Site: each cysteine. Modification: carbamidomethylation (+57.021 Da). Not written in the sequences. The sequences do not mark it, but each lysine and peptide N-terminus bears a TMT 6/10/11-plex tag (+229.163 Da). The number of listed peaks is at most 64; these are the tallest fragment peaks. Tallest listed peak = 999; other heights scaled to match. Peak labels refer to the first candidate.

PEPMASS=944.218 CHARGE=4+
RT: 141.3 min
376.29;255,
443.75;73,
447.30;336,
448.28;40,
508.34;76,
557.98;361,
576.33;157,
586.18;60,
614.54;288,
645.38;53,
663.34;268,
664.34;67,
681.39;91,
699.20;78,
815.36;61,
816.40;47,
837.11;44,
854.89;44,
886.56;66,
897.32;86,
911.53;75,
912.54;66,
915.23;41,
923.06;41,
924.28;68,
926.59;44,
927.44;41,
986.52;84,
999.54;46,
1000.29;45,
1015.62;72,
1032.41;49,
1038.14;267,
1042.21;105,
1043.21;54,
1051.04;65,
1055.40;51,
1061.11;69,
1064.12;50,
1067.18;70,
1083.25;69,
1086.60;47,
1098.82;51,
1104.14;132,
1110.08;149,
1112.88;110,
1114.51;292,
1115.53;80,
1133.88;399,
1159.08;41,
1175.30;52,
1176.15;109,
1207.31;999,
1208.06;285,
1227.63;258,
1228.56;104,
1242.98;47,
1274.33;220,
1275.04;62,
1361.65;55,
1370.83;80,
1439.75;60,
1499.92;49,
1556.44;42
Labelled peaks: none
Interpretation: no confident match
Neutral mass: 3772.843 Da

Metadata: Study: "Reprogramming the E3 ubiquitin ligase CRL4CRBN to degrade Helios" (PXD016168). Organism(s): Homo sapiens. The peptides come from proteins digested with trypsin. Acquisition details: instrument Orbitrap Fusion Lumos, fragmentation CID. Low-resolution MS/MS; allow 0.5 m/z on fragment masses.